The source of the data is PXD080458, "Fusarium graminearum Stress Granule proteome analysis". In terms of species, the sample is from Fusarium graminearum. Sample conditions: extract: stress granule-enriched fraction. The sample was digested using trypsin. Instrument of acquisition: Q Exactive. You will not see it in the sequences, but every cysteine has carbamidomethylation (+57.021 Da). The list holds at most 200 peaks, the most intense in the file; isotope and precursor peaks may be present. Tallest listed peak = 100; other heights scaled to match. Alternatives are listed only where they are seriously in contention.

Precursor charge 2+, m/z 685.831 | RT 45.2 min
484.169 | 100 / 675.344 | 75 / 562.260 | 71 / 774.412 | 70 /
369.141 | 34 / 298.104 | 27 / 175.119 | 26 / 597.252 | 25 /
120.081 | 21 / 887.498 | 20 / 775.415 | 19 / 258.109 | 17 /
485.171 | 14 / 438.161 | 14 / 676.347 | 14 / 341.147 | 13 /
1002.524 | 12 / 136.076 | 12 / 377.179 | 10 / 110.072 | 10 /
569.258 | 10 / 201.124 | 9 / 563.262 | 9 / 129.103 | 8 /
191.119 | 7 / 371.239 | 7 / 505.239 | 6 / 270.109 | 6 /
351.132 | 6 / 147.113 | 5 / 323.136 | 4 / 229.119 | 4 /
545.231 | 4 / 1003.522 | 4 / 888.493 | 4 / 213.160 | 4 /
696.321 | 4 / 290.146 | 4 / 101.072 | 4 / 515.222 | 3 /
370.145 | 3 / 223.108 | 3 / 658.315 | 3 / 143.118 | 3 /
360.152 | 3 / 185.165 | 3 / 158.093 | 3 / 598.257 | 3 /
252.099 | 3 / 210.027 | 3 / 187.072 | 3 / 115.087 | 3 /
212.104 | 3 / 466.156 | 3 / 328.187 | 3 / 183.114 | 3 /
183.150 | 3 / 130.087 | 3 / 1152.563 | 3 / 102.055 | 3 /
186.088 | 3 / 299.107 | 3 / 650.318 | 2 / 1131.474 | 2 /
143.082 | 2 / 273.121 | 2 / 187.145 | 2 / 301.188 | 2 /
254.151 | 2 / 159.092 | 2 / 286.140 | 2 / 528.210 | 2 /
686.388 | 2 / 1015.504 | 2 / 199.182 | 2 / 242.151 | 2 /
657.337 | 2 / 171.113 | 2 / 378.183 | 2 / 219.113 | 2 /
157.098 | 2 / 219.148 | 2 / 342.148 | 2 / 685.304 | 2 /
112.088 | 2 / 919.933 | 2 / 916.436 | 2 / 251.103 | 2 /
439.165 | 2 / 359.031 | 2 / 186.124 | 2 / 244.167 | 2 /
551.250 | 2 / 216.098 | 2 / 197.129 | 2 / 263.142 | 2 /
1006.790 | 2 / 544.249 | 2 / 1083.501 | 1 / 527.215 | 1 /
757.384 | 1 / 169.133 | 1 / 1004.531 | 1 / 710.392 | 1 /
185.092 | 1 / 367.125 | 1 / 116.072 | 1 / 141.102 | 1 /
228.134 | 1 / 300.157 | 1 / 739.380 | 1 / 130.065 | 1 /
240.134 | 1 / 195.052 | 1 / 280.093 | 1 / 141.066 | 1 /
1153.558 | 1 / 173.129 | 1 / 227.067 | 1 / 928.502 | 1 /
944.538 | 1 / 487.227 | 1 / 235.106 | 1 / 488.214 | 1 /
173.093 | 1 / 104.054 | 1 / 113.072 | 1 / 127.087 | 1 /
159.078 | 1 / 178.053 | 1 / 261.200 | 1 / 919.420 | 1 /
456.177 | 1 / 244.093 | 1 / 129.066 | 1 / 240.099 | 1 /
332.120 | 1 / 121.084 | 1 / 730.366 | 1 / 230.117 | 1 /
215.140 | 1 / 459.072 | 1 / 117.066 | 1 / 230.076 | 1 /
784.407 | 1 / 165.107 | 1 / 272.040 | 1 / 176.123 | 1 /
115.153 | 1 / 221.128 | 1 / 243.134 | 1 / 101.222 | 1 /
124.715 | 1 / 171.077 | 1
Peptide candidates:
1) [-17.0265]-QDAADIVLGQSDR (prob. 99%)
Modifications: cyclisation to pyroglutamate on the N-terminus
Elemental formula: C56H91N17O23
Monoisotopic mass: 1369.6474 Da
Explained intensity: 75%
Bonds covered: 11 of 12
Observed mass: 1369.647 Da
Residues the ladder does not order: Q1-D2
Annotated peaks: 484.17: b5 | 675.34: y6 | 562.26: y5 | 774.41: y7 | 369.14: b4 | 298.10: b3 | 175.12: y1 | 597.25: b6 | 887.50: y8 | 775.42: y7 isotope | 258.11: int DAA | 485.17: b5 isotope | 676.35: y6 isotope | 341.15: a4 | 1002.52: y9 | 377.18: y3 | 569.26: a6 | 201.12: int DI-28 | 563.26: y5 isotope | 505.24: y4 | 270.11: a3 | 351.13: b4-18 | 229.12: int DI | 545.23: y5-17 | 1003.52: y9 isotope | 213.16: int IV | 696.32: b7 | 290.15: y2 | 101.07: immonium Q | 370.15: b4 isotope | 658.32: y6-17 | 143.12: int LG-28 | 360.15: y3-17 | 185.17: int IV-28 | 158.09: y1-17 | 598.26: b6 isotope | 187.07: int DA | 115.09: int AA-28 | 466.16: b5-18 | 328.19: int DIV | 186.09: int GQ | 299.11: b3 isotope | 143.08: int AA | 273.12: y2-17 | 657.34: y6-18 | 171.11: int LG | 378.18: y3 isotope | 342.15: a4 isotope | 112.09: immonium R-17 | 216.10: int QS | 544.25: y5-18 | 757.38: y7-17 | 1004.53: y9 2nd isotope | 300.16: int ADI | 280.09: b3-18 | 227.07: b2 | 487.23: y4-18 | 488.21: y4-17 | 159.08: int DA-28 | 456.18: a5 | 176.12: y1 isotope